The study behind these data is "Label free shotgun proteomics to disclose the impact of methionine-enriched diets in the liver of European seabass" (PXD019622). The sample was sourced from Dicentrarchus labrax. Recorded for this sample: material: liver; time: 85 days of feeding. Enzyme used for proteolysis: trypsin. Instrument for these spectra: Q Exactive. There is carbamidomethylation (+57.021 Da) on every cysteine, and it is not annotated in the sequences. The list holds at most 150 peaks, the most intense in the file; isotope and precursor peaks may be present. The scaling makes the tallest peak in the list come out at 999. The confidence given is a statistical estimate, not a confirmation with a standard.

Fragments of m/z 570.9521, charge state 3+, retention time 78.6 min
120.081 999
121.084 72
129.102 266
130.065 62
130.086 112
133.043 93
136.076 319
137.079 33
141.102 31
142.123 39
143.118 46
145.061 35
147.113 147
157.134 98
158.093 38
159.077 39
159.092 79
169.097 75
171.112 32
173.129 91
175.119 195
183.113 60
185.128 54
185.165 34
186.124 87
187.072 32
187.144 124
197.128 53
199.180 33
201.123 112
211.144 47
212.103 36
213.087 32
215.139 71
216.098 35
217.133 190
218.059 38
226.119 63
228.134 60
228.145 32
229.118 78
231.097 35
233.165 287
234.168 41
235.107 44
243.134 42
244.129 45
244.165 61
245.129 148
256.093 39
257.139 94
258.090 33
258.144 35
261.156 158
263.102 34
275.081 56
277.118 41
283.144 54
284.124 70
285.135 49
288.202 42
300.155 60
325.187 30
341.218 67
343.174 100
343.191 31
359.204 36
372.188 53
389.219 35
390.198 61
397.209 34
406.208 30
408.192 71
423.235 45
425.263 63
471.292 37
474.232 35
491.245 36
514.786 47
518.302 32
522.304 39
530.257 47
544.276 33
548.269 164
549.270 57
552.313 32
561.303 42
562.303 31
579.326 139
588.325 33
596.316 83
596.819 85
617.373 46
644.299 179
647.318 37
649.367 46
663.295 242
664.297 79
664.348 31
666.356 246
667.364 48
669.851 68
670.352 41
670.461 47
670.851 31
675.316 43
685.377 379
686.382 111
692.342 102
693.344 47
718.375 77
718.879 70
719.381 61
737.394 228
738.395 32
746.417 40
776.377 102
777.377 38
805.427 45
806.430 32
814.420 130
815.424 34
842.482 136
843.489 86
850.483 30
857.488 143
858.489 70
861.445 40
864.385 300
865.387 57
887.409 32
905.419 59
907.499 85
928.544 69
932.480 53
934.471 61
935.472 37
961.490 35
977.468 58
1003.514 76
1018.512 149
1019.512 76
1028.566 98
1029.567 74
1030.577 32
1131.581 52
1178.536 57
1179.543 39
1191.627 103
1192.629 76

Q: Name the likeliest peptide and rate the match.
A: GSMPFYWSQRPNLK (prob. 95%)

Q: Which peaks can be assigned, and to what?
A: 120.081 F immonium, 136.076 Y immonium, 129.102 y1-H2O, 147.113 y1, 842.482 y7, 130.086 y1-NH3, 1191.627 y9, 1028.566 y8, 843.489 y7 13C, 596.819 y9^2 13C, 596.316 y9^2, 159.092 W immonium, 718.375 y11^2, 1192.629 y9 13C, 1029.567 y8 13C, 121.084 F immonium 13C, 408.192 internal PFY, 718.879 y11^2 13C, 669.851 y10^2, 719.381 y11^2 13C2, 514.786 y8^2, 670.352 y10^2 13C, 471.292 y4, 145.061 b2, 258.090 b3-H2O, 137.079 Y immonium 13C, 1030.577 y8 13C2, 670.851 y10^2 13C2, 325.187 internal PNL